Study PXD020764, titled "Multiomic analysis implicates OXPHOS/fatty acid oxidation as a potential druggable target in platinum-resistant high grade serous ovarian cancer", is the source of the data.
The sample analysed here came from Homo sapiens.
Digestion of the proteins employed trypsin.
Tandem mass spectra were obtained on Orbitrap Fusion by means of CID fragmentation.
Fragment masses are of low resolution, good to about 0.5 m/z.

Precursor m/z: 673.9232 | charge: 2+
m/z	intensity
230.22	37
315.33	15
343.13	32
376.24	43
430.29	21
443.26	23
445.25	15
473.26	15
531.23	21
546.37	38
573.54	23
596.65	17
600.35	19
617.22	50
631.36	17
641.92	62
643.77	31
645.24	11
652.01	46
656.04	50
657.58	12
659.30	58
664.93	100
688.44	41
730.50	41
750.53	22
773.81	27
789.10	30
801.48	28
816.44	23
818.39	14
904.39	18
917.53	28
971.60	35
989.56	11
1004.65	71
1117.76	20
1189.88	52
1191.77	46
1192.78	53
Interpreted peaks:
m/z 376.24: y(1) +K(+229.16)
m/z 546.37: y(2) +K(+42.01)
m/z 617.22: y(3) +A
m/z 688.44: y(4) +A
m/z 816.44: y(5) +Q
m/z 917.53: y(6) +T
m/z 1004.65: y(7) +S
m/z 343.13: b(1) +(+229.16)-L
m/z 430.29: b(2) +S
m/z 531.23: b(3) +T
m/z 659.30: b(4) +Q
m/z 730.50: b(5) +A
m/z 801.48: b(6) +A
m/z 971.60: b(7) +K(+42.01)
m/z 600.35: y(3)-NH3
m/z 315.33: a(1)
m/z 631.36: a(4)
m/z 664.93: parent-H2O++
Possible peptides: {"(+229.16)-LSTQAAK(+42.01)K(+229.16)": "very strong, 99%"}
Mods: a TMT 6/10/11-plex tag on the N-terminus, acetylation on K7 and a TMT 6/10/11-plex tag on K8; Calculated mass: 1345.8335 Da; Bond coverage: 7 of 7; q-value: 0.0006; From protein: LysM and putative peptidoglycan-binding domain-containing protein 2 (LYSMD2, Q8IV50); Protein's organism: Homo sapiens; Observed mass: 1345.832 Da; Order not fixed by the main ion series: none